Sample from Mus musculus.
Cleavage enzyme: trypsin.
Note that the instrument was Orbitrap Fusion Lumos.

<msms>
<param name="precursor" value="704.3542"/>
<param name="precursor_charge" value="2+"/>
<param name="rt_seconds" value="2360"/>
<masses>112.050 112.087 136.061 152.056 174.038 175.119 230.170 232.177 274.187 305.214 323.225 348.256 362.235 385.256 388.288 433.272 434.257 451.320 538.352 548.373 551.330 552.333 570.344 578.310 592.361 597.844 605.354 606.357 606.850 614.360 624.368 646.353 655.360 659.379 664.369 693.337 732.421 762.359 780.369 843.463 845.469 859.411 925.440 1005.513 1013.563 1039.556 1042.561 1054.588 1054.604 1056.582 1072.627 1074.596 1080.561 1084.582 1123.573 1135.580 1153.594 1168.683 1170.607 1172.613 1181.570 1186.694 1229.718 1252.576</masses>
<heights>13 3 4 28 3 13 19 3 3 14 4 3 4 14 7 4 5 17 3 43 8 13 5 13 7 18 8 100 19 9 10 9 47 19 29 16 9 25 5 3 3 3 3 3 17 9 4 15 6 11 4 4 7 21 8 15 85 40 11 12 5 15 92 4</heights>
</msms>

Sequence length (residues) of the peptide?
7 amino acid residues.

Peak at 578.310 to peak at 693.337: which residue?
The residue mass of aspartate (D) is 115.027, which matches the gap of 115.027.

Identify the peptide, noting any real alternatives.
(+304.21)-GTDDS(+79.97)PK(+304.21) (confident)

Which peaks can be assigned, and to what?
305.214 whole tag | 362.235 b1 | 451.320 y1 | 548.373 y2 | 578.310 b3 | 655.360 precursor-H3PO4 2+ | 693.337 b4 | 732.421 y4-H3PO4 | 762.359 b5-H3PO4 | 859.411 b6-H3PO4